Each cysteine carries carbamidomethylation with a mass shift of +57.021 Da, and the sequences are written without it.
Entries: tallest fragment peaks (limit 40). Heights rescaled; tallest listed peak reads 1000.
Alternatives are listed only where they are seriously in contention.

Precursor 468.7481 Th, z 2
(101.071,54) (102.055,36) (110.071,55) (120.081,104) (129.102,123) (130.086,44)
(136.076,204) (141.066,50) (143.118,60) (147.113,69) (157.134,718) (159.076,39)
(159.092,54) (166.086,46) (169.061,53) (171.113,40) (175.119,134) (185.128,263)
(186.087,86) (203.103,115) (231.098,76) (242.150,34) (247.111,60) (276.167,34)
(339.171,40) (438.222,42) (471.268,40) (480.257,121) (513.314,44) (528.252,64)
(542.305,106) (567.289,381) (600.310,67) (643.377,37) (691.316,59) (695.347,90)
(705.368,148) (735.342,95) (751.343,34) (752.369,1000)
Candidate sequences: {"ALGQSGFTR": 0.99}
Molecular formula: C40H65N13O13 | Calculated monoisotopic mass: 935.4825 Da | Precursor error: -0.9 ppm | Bonds covered: 6 of 8 | Protein: 3-dehydroquinate synthase (aroB, A0ABY3GVF2) | Residues: 88-96 | Protein's organism: Streptomyces albidoflavus
Explained peaks:
mz,ion
752.369,y7
157.134,a2
567.289,y5
185.128,b2
175.119,y1
480.257,y4
120.081,imm(F)
735.342,y7-NH3
695.347,y6
186.087,internal-GQ
143.118,internal-LG-CO
101.071,imm(Q)
339.171,y6-H2O++
171.113,internal-LG
242.150,b3
276.167,y2

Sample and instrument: Proteins were subjected to digestion with trypsin. Mass spectrometer: Orbitrap Exploris 480. Fragmentation method: HCD.